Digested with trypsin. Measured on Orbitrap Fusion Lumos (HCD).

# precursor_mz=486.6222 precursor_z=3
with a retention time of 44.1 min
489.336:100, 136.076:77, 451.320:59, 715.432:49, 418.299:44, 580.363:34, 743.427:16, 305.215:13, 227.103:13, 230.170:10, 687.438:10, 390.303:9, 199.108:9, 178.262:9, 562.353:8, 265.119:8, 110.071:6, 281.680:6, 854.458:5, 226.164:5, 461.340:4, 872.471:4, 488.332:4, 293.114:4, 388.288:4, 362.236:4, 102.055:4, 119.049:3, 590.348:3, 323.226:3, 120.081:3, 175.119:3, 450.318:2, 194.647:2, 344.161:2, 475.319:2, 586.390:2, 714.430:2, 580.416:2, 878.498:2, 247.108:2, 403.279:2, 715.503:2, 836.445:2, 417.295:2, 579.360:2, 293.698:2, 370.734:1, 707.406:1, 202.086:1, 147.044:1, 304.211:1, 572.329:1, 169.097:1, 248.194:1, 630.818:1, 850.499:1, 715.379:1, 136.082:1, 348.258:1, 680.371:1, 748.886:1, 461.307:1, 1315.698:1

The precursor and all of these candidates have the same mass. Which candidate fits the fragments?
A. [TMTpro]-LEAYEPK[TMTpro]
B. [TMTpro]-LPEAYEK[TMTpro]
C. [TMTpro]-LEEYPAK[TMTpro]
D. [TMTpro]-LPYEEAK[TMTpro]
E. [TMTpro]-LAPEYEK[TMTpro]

The answer is E. b and y ions with a match: 3 for A, 7 for B, 3 for C, 3 for D and 10 for E.

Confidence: 99%
Fragment assignments:
451.320 y1
226.164 y1²⁺
580.363 y2
743.427 y3
872.471 y4
418.299 b1
489.336 b2
586.390 b3
715.432 b4
878.498 b5
562.353 y2-H2O
281.680 y2-H2O²⁺
854.458 y4-H2O
390.303 a1
461.340 a2
687.438 a4
850.499 a5
169.097 internal AP
199.108 internal PE-CO
227.103 internal PE
265.119 internal EY-CO
293.114 internal EY
102.055 E immonium
136.076 Y immonium
305.215 cleaved tag